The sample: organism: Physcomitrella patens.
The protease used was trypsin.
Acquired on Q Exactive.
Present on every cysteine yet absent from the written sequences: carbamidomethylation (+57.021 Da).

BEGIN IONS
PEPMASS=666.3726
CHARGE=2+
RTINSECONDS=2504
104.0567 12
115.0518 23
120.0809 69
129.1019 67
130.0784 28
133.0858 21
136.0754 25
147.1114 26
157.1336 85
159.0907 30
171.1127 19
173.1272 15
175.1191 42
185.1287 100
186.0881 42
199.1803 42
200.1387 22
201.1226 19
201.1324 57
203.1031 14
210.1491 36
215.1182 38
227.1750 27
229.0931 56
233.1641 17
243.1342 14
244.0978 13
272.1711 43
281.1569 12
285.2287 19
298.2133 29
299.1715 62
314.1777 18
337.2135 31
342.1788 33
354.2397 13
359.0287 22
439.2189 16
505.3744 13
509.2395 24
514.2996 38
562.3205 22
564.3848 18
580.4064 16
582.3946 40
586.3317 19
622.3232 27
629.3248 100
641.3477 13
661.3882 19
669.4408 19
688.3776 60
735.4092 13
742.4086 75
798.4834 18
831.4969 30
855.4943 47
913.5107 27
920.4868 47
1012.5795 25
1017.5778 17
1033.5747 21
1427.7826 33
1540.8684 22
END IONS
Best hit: LGQLGQILGMSSK
Confidence: high, 90%
Mods: none
Calculated monoisotopic mass: 1330.7279 Da
Precursor error: +2.1 ppm
Cleavages seen: 7 of 12
Neutral mass: 1330.731 Da
Stretches of unproven order: L1-G2, G5-Q6, G9-S12
Marked peaks:
129.1019 y1-H2O
299.1715 b3
920.4868 y9
622.3232 y6
147.1114 y1
509.2395 y5
1033.5747 y10
171.1127 b2
735.4092 y7